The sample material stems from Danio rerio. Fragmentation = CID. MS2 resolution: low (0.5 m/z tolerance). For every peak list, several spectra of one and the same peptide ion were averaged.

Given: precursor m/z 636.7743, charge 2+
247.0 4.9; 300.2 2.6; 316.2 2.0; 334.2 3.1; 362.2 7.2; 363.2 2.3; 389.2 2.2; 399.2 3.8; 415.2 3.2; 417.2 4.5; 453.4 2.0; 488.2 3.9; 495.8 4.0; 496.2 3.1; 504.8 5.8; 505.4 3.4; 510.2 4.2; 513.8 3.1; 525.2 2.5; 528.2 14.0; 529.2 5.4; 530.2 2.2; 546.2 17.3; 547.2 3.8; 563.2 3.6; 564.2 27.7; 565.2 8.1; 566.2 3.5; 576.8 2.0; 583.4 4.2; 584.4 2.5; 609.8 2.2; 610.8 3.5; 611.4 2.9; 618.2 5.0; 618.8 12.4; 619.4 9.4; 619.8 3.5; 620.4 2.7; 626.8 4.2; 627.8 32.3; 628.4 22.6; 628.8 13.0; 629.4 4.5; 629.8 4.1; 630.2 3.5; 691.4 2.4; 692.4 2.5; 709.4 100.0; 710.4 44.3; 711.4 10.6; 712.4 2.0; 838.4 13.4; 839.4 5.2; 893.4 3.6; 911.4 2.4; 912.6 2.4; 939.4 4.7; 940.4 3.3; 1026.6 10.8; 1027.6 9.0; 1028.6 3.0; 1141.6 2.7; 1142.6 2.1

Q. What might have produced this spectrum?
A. MDSTEPSYSQK (99%)

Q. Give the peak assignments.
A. [(247.0, "b(2)"), (316.2, "b(3)-H2O"), (334.2, "b(3)"), (362.2, "y(3)"), (363.2, "y(3) iso1"), (417.2, "b(4)-H2O"), (513.8, "y(9)^2"), (525.2, "y(4)"), (546.2, "b(5)-H2O"), (547.2, "b(5)-H2O iso1"), (564.2, "b(5)"), (565.2, "b(5) iso1"), (627.8, "precursor-H2O^2"), (691.4, "y(6)-H2O"), (692.4, "y(6)-NH3"), (709.4, "y(6)"), (710.4, "y(6) iso1"), (838.4, "y(7)"), (839.4, "y(7) iso1"), (893.4, "b(8)-H2O"), (911.4, "b(8)"), (939.4, "y(8)"), (940.4, "y(8) iso1"), (1026.6, "y(9)"), (1027.6, "y(9) iso1"), (1141.6, "y(10)"), (1142.6, "y(10) iso1")]